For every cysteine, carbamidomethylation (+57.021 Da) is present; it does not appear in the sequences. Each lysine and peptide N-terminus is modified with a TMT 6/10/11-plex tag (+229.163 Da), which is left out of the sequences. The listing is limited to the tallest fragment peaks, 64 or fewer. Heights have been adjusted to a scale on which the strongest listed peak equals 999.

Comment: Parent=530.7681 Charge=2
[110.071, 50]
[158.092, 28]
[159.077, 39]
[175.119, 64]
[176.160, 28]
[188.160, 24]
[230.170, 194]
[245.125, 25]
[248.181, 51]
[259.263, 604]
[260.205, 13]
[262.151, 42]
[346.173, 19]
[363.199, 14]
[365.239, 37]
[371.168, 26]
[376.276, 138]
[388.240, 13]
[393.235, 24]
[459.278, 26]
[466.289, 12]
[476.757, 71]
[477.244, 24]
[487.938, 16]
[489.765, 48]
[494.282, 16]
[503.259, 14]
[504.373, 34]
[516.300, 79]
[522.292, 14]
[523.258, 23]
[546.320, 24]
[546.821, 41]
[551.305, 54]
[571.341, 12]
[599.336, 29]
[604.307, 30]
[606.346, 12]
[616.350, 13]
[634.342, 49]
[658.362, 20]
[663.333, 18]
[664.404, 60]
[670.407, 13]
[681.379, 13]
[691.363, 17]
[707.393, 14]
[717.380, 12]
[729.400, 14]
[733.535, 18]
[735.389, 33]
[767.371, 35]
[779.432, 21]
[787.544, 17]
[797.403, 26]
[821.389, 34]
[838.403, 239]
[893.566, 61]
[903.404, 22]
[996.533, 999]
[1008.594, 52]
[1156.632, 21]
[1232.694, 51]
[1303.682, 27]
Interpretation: YTGM[Oxidation]TSR
Certainty: probable
Modified residues: oxidation on M4 | Molecular formula: C41[13C]4H74N11[15N]O15S | Share of listed intensity explained: 17% | Bonds covered: 6 of 6 | Protein match: Large ribosomal subunit protein uL23 (rplW, P42924) | Protein's organism: Bacillus subtilis
Peak identities: 158.092 -> y1-NH3; 175.119 -> y1; 230.170 -> intact tag; 245.125 -> y2-NH3; 262.151 -> y2; 346.173 -> y3-NH3; 363.199 -> y3; 365.239 -> a1; 393.235 -> b1; 466.289 -> a2; 494.282 -> b2; 503.259 -> y5-CH4SO; 551.305 -> b3; 604.307 -> y6-CH4SO; 634.342 -> b4-CH4SO; 735.389 -> b5-CH4SO

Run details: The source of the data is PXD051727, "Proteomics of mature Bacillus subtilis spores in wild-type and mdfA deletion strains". Derived from Bacillus subtilis PY79. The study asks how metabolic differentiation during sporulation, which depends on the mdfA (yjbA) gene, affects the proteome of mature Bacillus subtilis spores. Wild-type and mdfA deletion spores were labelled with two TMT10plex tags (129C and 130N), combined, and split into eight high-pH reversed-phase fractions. Recorded for this sample: strain: PY79; material: mature spores; extract: high pH reversed-phase peptide fraction; fraction: 3. For digestion, trypsin was used. Acquisition instrument: Orbitrap Fusion.